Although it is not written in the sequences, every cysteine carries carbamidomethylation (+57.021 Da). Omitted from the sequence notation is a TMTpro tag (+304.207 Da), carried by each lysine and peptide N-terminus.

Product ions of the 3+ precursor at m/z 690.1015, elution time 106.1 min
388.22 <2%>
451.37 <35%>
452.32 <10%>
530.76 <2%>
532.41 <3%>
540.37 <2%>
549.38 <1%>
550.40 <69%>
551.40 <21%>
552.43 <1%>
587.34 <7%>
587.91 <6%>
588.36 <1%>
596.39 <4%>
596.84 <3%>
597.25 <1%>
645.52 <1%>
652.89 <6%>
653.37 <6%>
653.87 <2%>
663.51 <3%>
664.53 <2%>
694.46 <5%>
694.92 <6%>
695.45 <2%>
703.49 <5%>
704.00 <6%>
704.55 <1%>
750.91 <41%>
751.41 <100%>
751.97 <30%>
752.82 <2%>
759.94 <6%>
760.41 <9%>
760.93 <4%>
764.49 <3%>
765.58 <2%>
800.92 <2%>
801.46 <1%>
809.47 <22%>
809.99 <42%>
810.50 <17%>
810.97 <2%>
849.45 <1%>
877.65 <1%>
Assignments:
- 451.37: y_1+ +K
- 550.40: y_2+ +V
- 663.51: y_3+ +L
- 764.49: y_4+ +T
- 596.39: b_9++
- 652.89: b_10++ +L
- 703.49: b_11++ +T
- 760.41: b_12++ +L
- 809.99: b_13++ +V
- 532.41: y_2-H2O+
- 750.91: b_12-H2O++
- 452.32: y_1+ isotope
- 551.40: y_2+ isotope
Candidate: ISSSGIQTLLTLVK
Assignment confidence: high
Monoisotopic mass: 2067.2800 Da
Error: +1.3 ppm
Matched intensity: 50%
Backbone bonds with an ion: 5 of 13
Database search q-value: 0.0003
Source protein: ATP/GTP-binding protein (KY5_7163, A0A291QKF9)
Location: 169-182
Taxon: Streptomyces formicae
Precursor neutral mass: 2067.283 Da

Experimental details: The sample derives from Streptomyces formicae. Experimental condition: material: whole-cell biomass; medium: SFM agar; time: 5 days growth. The digest was prepared with trypsin. For these measurements the instrument was Orbitrap Eclipse and fragmentation was done by CID. Expect fragment mass errors of up to 0.5 m/z.